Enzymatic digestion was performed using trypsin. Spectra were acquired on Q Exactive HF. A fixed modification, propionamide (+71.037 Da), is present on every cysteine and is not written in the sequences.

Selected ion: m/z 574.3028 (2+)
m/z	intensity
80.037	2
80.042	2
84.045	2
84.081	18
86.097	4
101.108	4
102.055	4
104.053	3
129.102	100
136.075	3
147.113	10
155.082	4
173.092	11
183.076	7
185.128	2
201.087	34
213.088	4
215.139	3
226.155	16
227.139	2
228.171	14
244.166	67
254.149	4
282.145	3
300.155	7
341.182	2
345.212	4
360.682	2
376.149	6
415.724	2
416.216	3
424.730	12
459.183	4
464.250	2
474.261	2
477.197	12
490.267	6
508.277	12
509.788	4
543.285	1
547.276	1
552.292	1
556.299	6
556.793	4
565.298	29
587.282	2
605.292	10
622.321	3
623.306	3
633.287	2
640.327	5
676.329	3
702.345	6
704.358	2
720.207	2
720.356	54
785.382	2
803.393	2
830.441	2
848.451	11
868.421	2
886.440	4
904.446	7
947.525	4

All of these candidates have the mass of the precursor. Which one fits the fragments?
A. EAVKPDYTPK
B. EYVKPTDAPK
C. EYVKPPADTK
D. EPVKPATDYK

Chosen: A (EAVKPDYTPK). Matched b and y ions per candidate: 17 for A, 4 for B, 2 for C and 2 for D.

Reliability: very strong
Explained peaks:
84.045	Imm-E-H2O
84.081	Imm-K-NH3
101.108	Imm-K
102.055	a1
129.102	y1-H2O
136.075	Imm-Y
147.113	y1
173.092	a2
183.076	b2-H2O
201.087	b2
213.088	PD internal
226.155	y2-H2O
227.139	y2-NH3
228.171	VK internal
244.166	y2
254.149	b5-H2O++
282.145	b3-H2O
300.155	b3
341.182	KPD internal
345.212	y3
360.682	y6++
376.149	PDY internal
415.724	y7-H2O++
416.216	y7-NH3++
424.730	y7++
474.261	y8++
477.197	PDYT internal
490.267	y4-H2O
508.277	y4
509.788	y9++
565.298	parent-H2O++
605.292	y5-H2O
622.321	b6-H2O
623.306	y5
640.327	b6
702.345	y6-H2O
720.356	y6
785.382	b7-H2O
803.393	b7
830.441	y7-H2O
848.451	y7
886.440	b8-H2O
904.446	b8
947.525	y8